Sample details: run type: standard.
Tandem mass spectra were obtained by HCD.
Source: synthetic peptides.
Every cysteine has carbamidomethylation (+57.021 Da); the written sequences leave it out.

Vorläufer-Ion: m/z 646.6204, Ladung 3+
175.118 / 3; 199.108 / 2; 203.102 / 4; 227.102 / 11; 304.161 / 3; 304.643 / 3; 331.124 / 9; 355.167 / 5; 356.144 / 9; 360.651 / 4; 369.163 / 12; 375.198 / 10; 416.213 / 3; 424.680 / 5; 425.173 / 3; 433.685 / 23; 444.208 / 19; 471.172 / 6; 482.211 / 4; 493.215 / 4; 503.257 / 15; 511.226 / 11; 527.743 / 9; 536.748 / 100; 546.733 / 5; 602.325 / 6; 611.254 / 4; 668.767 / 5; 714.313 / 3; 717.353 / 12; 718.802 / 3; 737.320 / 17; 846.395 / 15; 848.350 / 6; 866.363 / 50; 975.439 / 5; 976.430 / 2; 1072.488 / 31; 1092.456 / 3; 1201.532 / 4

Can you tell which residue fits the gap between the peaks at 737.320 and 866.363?
A gap of 129.043 fits glutamate (E), residue mass 129.043.

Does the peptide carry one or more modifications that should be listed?
The answer is no.

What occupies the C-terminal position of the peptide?
R, that is, arginine.

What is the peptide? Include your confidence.
GTHTNPEEPEEDVQAER
Est. probability: 99%

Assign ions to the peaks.
536.748 y9^2+; 866.363 b8; 1072.488 y9; 433.685 b8^2+; 737.320 b7; 503.257 y4; 846.395 y7; 717.353 y6; 369.163 b7^2+; 227.102 int PE; 511.226 b5; 375.198 y3; 356.144 int PEE; 527.743 y9-H2O^2+; 602.325 y5; 471.172 int PEED; 848.350 b8-H2O; 668.767 b12^2+; 546.733 b10^2+; 424.680 b8-H2O^2+; 975.439 y8; 1201.532 y10; 493.215 b5-H2O; 482.211 b9^2+; 611.254 b11^2+; 360.651 b7-NH3^2+; 1092.456 b10; 425.173 b8-NH3^2+; 304.161 y2; 175.118 y1; 714.313 y12^2+; 304.643 b6^2+; 199.108 int PE-CO

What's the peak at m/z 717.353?
The peak at m/z 717.353 is y6: the last 6 residues (DVQAER), charge 1+.